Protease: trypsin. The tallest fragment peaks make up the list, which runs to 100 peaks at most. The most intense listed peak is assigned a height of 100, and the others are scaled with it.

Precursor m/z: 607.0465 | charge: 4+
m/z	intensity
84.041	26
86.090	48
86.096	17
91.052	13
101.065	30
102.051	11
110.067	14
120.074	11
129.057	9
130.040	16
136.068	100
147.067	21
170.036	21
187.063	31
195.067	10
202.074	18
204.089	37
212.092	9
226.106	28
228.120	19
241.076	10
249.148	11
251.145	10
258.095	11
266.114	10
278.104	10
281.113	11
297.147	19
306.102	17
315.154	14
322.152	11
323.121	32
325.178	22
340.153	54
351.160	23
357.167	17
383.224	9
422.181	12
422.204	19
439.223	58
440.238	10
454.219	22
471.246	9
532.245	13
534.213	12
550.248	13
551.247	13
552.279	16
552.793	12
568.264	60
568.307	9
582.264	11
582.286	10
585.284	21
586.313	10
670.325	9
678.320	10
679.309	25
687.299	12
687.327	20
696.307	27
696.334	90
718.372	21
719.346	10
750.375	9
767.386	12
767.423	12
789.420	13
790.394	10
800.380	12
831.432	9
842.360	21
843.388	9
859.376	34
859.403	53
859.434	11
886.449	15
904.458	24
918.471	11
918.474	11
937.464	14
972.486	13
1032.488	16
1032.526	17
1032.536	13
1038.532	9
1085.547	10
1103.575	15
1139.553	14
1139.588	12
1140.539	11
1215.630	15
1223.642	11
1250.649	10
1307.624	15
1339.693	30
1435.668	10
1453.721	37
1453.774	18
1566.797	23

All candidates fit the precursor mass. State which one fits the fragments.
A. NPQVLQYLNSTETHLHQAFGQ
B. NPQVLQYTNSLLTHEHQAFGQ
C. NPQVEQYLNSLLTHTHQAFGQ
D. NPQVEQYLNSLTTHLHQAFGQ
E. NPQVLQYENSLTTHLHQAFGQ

D
Matches (b and y ions) = 7 for A, 4 for B, 12 for C, 14 for D and 10 for E.

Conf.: 99%
Matched peaks: b6 (696.334) | b5 (568.264) | b4 (439.223) | b7 (859.403) | y13 (1453.721) | y12 (1339.693) | b6-NH3 (679.309) | y3 (351.160) | y14 (1566.797) | b7-NH3 (842.360) | y6 (687.327) | y4 (422.204) | immonium L/I (86.096) | y8 (937.464) | y10 (1139.553) | b8 (972.486) | b5-NH3 (551.247) | b3-H2O (322.152) | b6-H2O (678.320) | int PQVEQ (582.286) | y9 (1038.532)